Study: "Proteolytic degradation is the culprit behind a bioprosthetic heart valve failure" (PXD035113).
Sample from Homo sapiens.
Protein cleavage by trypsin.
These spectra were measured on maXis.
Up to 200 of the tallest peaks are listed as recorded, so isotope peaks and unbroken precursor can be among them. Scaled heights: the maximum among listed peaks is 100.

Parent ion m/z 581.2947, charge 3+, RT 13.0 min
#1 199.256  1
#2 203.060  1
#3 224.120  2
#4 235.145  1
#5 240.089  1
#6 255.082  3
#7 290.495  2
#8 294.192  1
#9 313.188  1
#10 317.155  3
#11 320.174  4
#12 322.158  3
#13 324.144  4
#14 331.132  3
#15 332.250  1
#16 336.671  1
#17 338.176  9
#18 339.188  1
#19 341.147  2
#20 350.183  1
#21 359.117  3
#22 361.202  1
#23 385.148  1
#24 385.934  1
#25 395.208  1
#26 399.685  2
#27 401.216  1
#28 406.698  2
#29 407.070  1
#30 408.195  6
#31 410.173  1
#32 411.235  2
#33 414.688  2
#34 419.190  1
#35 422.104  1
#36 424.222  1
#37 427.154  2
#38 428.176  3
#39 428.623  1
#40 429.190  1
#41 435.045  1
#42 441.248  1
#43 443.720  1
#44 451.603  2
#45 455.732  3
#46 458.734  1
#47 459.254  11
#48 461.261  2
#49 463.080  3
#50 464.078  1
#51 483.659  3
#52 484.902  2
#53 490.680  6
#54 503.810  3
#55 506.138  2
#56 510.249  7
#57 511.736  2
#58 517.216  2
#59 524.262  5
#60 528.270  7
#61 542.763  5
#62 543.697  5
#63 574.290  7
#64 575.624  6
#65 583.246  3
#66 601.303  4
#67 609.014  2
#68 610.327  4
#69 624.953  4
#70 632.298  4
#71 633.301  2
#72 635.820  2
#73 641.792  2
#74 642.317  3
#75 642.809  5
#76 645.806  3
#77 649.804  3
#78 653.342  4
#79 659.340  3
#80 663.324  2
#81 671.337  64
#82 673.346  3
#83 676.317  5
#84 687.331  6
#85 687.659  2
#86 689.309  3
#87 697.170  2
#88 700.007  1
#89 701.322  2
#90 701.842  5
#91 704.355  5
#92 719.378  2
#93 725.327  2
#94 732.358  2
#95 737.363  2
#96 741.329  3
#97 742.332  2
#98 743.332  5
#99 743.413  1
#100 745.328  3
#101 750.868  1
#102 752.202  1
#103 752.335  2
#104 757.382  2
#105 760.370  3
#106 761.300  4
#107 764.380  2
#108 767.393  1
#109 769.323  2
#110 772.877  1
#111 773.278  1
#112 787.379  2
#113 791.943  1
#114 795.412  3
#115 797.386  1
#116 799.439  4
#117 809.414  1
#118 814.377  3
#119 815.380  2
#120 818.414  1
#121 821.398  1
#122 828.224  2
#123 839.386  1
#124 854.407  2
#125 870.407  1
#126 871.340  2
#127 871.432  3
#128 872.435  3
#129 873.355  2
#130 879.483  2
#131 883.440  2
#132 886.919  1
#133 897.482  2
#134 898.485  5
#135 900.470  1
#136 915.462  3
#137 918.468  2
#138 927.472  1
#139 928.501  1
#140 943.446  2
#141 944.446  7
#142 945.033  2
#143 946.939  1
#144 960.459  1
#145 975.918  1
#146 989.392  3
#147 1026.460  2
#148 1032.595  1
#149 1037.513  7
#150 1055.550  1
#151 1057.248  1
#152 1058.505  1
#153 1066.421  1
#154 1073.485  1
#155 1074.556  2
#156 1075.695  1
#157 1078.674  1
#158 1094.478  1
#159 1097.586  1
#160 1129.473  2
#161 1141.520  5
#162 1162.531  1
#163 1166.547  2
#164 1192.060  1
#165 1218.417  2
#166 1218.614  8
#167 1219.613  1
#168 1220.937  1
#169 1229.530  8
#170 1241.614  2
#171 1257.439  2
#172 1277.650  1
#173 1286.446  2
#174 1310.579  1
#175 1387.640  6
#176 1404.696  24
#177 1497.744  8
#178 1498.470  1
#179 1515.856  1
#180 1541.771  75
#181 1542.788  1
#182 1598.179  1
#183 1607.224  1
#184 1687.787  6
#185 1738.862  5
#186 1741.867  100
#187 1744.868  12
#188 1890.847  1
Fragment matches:
y_4: 459.25
y_5: 574.29
y_6: 671.34
y_7: 799.44
y_9: 1055.55
y_9++: 528.27
y_10: 1218.61
y_11: 1404.70
y_12: 1541.77
b_3: 338.18
b_4: 524.26
b_5: 687.33
b_6++: 408.20
b_7: 943.45
b_10++: 642.32
y_3-H2O: 313.19
y_4-H2O: 441.25
y_8-NH3++: 455.73
y_10-NH3++: 601.30
y_11-NH3: 1387.64
b_3-H2O: 320.17
b_6-H2O: 797.39
b_6-NH3++: 399.69
parent-NH3+++: 575.62
parent: 1741.87
int(HW): 324.14
int(PDQ): 341.15
int(PDQS): 428.18
y_10 isotope: 1219.61
Peptide call: SLHWYQQKPDQSPK
Estimated confidence: very high
Close rivals: none
Modified residues: none; Calculated monoisotopic mass: 1740.8584 Da; Matched intensity: 52%; Bonds covered: 9 of 13; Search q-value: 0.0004; Neutral mass: 1740.862 Da; Peptide ends: one end was not made by the enzyme